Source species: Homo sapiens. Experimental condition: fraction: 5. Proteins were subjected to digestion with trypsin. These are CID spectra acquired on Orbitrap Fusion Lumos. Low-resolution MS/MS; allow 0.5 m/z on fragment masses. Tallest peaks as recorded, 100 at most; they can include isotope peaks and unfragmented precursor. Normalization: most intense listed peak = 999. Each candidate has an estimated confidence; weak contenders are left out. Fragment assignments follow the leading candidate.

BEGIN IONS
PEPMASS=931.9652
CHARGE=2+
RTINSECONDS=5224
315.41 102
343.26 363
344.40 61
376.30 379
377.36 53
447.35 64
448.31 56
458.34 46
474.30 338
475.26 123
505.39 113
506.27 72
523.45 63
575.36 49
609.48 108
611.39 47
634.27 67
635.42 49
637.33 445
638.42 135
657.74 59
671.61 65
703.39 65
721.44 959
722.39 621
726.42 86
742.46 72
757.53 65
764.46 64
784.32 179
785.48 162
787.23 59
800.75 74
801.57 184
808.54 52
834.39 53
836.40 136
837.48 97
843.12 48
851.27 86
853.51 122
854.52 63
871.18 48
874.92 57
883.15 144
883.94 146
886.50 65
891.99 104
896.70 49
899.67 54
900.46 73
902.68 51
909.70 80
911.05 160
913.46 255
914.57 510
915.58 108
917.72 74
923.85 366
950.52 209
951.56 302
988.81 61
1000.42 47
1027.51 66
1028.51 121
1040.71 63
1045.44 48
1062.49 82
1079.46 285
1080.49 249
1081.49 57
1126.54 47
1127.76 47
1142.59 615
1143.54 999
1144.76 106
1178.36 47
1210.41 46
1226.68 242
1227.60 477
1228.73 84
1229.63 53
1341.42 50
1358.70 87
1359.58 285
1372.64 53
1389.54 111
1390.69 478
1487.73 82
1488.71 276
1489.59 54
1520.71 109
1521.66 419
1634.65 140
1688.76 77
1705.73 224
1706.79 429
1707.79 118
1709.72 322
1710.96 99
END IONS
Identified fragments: 315.41 (a1); 343.26 (b1); 376.30 (y1); 377.36 (y1 isotope); 474.30 (b2); 475.26 (b2 isotope); 505.39 (y2); 609.48 (a3); 634.27 (y3); 637.33 (b3); 638.42 (b3 isotope); 703.39 (y4-H2O); 721.44 (y4); 784.32 (b4); 836.40 (y5); 913.46 (b5); 923.85 (prec-NH3++); 950.52 (y6); 1027.51 (b6); 1062.49 (y7-NH3); 1079.46 (y7); 1142.59 (b7); 1226.68 (y8); 1229.63 (b8); 1358.70 (b9); 1372.64 (y9-NH3); 1389.54 (y9); 1487.73 (b10); 1520.71 (y10)
Ranked matches:
- [TMT6plex]-LMYFENDSEEK[TMT6plex] | 99%
Modified residues: a TMT 6/10/11-plex tag on the N-terminus and a TMT 6/10/11-plex tag on K11; Monoisotopic mass: 1861.9174 Da; Share of listed intensity explained: 38%; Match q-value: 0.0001; Taxon: Homo sapiens; Neutral mass: 1861.916 Da; Residues the ladder does not order: none